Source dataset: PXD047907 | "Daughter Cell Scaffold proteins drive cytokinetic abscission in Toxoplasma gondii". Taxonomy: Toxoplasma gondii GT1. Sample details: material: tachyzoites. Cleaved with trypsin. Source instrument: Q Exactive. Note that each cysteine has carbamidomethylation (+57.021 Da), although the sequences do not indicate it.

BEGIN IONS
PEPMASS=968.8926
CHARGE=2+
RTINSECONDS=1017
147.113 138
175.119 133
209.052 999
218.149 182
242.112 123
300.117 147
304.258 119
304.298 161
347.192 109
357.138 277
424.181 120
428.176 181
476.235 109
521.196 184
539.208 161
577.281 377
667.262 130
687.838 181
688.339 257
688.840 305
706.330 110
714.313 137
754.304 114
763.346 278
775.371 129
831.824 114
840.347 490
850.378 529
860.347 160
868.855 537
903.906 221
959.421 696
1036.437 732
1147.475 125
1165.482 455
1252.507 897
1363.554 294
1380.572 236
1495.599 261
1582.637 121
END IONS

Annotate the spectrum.
1252.507 -> y12; 1036.437 -> y10; 868.855 -> y17^2+; 850.378 -> y8; 840.347 -> y16^2+; 1165.482 -> y11; 577.281 -> y5; 1363.554 -> y13-17; 763.346 -> y7; 357.138 -> int(GPSD); 1495.599 -> y14; 1380.572 -> y13; 218.149 -> y2; 428.176 -> int(PSDQ); 539.208 -> b6-18; 860.347 -> y17-17^2+; 300.117 -> int(PSD); 147.113 -> y1; 667.262 -> b7-18; 1147.475 -> y11-18; 242.112 -> int(GPS); 1582.637 -> y15; 424.181 -> b5-18; 831.824 -> y16-17^2+; 754.304 -> b8-18; 706.330 -> y6; 476.235 -> y4; 347.192 -> y3

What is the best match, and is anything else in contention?
EAGPSDQSEGESGETEEAK
ID confidence: firm
Alternatives: none close

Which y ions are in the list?
y1, y2, y3, y4, y5, y6, y7, y8, y10, y11, y12, y13, y14, y15, y16 and y17.

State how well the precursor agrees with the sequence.
Theoretical m/z 968.8982; mass error -5.7 ppm.

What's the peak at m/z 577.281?
The peak at m/z 577.281 comes from y5, that is, the last 5 residues (TEEAK), charge 1+.

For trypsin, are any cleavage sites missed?
No.